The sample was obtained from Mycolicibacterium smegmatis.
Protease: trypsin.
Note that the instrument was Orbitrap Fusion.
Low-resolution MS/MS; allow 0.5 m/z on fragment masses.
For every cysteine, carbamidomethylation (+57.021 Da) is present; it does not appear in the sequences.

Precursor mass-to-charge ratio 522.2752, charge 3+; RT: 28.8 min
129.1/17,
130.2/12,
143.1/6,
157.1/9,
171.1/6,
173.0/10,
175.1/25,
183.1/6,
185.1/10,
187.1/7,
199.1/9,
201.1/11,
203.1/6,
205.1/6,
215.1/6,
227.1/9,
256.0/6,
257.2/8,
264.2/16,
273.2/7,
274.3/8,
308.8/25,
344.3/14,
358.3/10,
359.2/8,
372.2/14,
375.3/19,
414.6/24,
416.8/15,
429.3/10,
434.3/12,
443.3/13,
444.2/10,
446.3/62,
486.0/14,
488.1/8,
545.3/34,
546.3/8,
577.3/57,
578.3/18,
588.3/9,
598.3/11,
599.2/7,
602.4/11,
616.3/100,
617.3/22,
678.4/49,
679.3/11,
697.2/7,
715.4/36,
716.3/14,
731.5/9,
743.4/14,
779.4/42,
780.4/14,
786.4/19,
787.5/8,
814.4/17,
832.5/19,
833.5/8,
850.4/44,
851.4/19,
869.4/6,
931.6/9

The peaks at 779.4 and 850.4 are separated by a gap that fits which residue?
Difference 71.0, in line with alanine (A) (residue mass 71.0).

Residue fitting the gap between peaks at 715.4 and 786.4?
Between the peaks lies a gap of 71.0, matching alanine (A), for which the residue mass is 71.0.

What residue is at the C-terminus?
Arginine (R).

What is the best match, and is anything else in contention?
KGSGSQAVATTMATVR (confidence 99%)

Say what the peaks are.
175.1 is y1 +R | 274.3 is y2 +V | 375.3 is y3 +T | 446.3 is y4 +A | 577.3 is y5 +M | 678.4 is y6 +T | 779.4 is y7 +T | 850.4 is y8 +A | 545.3 is b6 | 616.3 is b7 +A | 308.8 is b7^2+ | 715.4 is b8 +V | 786.4 is b9 +A | 157.1 is y1-H2O | 257.2 is y2-NH3 | 429.3 is y4-NH3 | 931.6 is y9-H2O | 598.3 is b7-H2O | 869.4 is b10-H2O | 486.0 is b11-H2O^2+ | 588.3 is a7 | 358.3 is b8^2+ or y3-NH3 | 546.3 is b6 isotope | 578.3 is y5 isotope | 617.3 is b7 isotope | 679.3 is y6 isotope | 716.3 is b8 isotope | 780.4 is y7 isotope | 787.5 is b9 isotope | 851.4 is y8 isotope

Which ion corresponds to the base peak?
Identity of m/z 616.3: b7 - the first 7 residues (KGSGSQA), charge 1+.